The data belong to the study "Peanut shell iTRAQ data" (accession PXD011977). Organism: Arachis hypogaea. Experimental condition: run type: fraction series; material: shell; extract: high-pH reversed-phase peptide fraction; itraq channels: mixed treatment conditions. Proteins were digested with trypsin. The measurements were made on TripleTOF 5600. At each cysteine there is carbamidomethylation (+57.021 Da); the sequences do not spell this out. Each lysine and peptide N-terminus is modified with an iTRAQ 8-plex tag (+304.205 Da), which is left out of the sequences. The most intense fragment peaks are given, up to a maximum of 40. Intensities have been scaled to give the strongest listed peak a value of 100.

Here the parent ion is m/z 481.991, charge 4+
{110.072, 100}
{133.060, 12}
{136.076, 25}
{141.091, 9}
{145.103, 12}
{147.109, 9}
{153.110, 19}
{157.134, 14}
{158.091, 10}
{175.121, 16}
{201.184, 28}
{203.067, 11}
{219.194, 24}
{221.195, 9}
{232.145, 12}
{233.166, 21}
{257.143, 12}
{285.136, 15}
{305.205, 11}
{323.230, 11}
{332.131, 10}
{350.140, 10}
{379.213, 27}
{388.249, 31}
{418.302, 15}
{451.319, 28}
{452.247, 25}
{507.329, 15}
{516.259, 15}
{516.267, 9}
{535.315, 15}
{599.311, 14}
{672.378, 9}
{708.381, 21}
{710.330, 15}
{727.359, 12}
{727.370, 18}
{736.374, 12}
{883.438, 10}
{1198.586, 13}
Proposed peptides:
1. M(ox)FHFISDPNHFGR: very strong
Mods: oxidation on M1
Share of listed intensity explained: 51%
Bonds covered: 9 of 12
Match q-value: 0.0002
Stretches of unproven order: I5-D7, P8-N9
What each peak is: 110.07 is H immonium; 379.21 is y3; 452.25 is b1; 708.38 is a3; 175.12 is y1; 516.26 is b10 3+; 535.32 is b2-CH4SO; 285.14 is FH internal; 710.33 is y6-NH3; 599.31 is b2; 1198.59 is b7; 727.36 is y6; 232.15 is y2; 736.37 is b3; 203.07 is SD internal; 158.09 is y1-NH3; 883.44 is b4; 672.38 is b3-CH4SO; 516.27 is y4